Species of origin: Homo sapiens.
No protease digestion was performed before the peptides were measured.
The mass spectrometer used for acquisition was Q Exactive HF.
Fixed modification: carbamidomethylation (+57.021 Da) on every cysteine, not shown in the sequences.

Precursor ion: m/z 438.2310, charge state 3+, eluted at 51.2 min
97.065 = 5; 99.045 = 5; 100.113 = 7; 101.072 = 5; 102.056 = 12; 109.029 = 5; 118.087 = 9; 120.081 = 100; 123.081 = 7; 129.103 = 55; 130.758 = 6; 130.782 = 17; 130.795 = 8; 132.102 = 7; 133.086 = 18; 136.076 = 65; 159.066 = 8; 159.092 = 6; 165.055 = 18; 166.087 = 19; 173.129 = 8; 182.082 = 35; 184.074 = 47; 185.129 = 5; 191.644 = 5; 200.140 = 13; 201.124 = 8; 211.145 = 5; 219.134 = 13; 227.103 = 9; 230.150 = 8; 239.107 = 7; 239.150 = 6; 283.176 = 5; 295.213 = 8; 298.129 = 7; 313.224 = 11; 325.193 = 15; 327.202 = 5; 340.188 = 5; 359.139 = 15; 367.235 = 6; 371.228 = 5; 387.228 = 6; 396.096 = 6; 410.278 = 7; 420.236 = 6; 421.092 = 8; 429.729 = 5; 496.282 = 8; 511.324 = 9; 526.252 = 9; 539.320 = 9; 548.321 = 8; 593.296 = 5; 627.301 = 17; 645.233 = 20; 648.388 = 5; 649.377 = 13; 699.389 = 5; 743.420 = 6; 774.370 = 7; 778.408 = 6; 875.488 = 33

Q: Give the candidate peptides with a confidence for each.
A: AKLPEFTKSEY
Conf.: 0.99

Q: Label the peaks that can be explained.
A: 102.056 imm(E); 120.081 imm(F); 136.076 imm(Y); 182.082 y1; 200.140 b2; 295.213 b3-H2O; 313.224 b3; 340.188 internal LPE; 410.278 b4; 511.324 a5; 526.252 y4; 539.320 b5; 627.301 y5; 774.370 y6

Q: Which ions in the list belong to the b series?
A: b2, b3, b4 and b5.

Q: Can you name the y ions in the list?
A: y1, y4, y5 and y6.

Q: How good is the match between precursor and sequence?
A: The theoretical m/z is 438.2310, which gives an error of +0.1 ppm.

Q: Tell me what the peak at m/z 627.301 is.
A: m/z: 627.301 | Ion: y5 | Description: the last 5 residues (TKSEY), charge 1+